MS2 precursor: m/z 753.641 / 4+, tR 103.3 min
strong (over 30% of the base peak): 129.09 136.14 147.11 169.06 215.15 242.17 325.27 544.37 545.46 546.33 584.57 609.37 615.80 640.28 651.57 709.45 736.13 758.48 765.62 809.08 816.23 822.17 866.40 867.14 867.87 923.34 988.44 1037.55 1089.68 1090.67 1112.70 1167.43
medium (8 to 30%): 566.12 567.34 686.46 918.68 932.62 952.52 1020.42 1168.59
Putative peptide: LQVEHTVTEEITDVDLVHAQIHVAEGK selected as M+1
Est. probability: 70%
Measured neutral mass: 3010.535 Da (M+1 peak)
Assigned peaks: {"866.40": "y16²⁺", "758.48": "y14²⁺", "545.46": "y10²⁺", "923.34": "y17²⁺", "816.23": "y15²⁺", "651.57": "y12²⁺", "1089.68": "y10", "544.37": "y15³⁺", "1090.67": "y10 isotope", "129.09": "y1-H2O", "147.11": "y1", "640.28": "y6", "242.17": "b2", "1037.55": "b9", "615.80": "y17³⁺", "1020.42": "b9-NH3", "952.52": "y9"}

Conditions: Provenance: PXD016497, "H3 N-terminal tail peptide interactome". Organism of origin: Xenopus laevis. Conditions of this sample: material: egg extract; extract: biotinylated H3.3 N-terminal tail peptide pull-down, streptavidin beads. Enzymatic digestion was performed using trypsin. These are HCD spectra acquired on Orbitrap Fusion. The fragment scans are low resolution (about ±0.5 m/z).